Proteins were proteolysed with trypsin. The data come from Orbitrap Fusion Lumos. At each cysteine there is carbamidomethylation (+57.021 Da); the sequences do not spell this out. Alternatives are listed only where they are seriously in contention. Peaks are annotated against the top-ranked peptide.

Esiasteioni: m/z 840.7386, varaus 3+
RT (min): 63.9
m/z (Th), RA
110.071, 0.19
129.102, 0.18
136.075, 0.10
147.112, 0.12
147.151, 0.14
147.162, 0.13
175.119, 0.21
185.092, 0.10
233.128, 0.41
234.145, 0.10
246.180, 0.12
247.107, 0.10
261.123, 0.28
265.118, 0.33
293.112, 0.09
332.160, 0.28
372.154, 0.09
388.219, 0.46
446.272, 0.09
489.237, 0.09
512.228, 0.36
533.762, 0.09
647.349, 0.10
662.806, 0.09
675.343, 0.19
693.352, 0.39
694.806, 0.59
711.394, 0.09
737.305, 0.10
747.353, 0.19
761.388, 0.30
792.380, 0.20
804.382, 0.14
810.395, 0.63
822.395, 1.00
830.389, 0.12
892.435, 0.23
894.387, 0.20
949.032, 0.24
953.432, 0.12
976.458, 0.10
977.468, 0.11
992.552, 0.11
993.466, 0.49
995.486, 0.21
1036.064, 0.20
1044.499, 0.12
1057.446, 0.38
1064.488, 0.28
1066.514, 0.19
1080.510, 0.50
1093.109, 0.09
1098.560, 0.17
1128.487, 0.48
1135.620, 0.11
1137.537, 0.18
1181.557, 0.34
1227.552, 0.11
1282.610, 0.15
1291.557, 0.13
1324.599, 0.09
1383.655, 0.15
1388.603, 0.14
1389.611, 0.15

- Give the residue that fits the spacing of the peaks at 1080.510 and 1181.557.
  The separation is 101.047, consistent with threonine (T) at residue mass 101.048.

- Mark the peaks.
  175.119  y1 +R
446.272  y4 +ALS
647.349  y6 +NS
761.388  y7 +N
892.435  y8 +M
993.466  y9 +T
1080.510  y10 +S
1181.557  y11 +T
1282.610  y12 +T
1383.655  y13 +T
995.486  b10
1066.514  b11 +A
533.762  b11²⁺
976.458  y9-NH3
977.468  b10-H2O
489.237  b10-H2O²⁺
1064.488  b22-H2O²⁺
110.071  immonium H

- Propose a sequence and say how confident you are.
  IPHSVSDTSAAATTTSTMNNSALSR
Certainty: 99%
Not ruled out: nothing close

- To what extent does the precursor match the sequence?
  With a calculated m/z of 840.7380, the error comes to +0.7 ppm.

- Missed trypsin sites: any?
  Zero missed sites.

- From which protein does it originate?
  ATF/CREB activator 2 (CST6, P40535), residues 36 to 60.

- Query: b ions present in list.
  b10 and b11.